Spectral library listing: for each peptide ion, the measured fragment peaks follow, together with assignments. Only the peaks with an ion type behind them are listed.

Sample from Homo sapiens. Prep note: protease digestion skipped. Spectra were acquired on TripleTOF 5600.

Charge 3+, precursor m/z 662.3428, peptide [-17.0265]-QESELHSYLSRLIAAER
1) m=102.058;h=9 imm. E
2) m=110.071;h=12 imm. H
3) m=241.080;h=8 b2
4) m=328.114;h=14 b3
5) m=439.140;h=11 b4-18
6) m=446.239;h=14 y4
7) m=457.158;h=9 b4
8) m=559.324;h=10 y5
9) m=596.343;h=17 y10^2
10) m=639.863;h=33 y11^2
11) m=656.330;h=11 parent-18^3
12) m=707.298;h=9 b6
13) m=764.942;h=12 y13^2
14) m=811.490;h=7 y7-17
15) m=898.501;h=15 y8-17
16) m=1011.590;h=8 y9-17
17) m=1028.628;h=6 y9
18) m=1191.661;h=10 y10
19) m=1261.692;h=8 y11-17
20) m=1278.743;h=68 y11
21) m=1415.770;h=100 y12
22) m=1539.792;h=8 b13
23) m=1657.934;h=7 y14
24) m=1744.936;h=17 y15
Match probability: 0.99